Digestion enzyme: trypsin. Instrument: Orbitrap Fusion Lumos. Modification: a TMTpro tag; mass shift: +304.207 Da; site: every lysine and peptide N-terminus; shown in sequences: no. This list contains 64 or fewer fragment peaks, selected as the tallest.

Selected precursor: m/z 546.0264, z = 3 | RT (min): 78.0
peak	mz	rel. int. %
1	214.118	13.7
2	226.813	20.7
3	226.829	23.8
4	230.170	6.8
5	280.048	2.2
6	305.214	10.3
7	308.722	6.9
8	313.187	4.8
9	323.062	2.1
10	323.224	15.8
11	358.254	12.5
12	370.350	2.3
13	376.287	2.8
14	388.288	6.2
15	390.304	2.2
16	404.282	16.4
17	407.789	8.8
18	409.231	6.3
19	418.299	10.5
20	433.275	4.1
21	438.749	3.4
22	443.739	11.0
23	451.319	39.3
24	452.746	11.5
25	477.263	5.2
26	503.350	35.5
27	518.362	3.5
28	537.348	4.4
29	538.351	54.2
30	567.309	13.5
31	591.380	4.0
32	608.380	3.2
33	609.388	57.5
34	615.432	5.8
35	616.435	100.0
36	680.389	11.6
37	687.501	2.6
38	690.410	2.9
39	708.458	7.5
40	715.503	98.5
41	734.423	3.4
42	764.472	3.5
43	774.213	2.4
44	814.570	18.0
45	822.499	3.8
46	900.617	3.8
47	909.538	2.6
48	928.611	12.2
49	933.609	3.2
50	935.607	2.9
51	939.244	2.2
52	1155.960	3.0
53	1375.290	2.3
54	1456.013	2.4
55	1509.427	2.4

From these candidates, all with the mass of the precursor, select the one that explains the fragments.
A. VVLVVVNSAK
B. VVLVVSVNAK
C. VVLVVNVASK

Choice C (VVLVVNVASK). The b and y ion matches total 8 for A, 7 for B and 11 for C.

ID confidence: confident
Fragment matches:
451.319	y1
538.351	y2
609.388	y3
708.458	y4
822.499	y5
404.282	b1
503.350	b2
616.435	b3
715.503	b4
814.570	b5
928.611	b6
591.380	y3-H2O
608.380	y9-NH3^2
376.287	a1
900.617	a6
214.118	VN internal
313.187	VVN internal
305.214	cleaved tag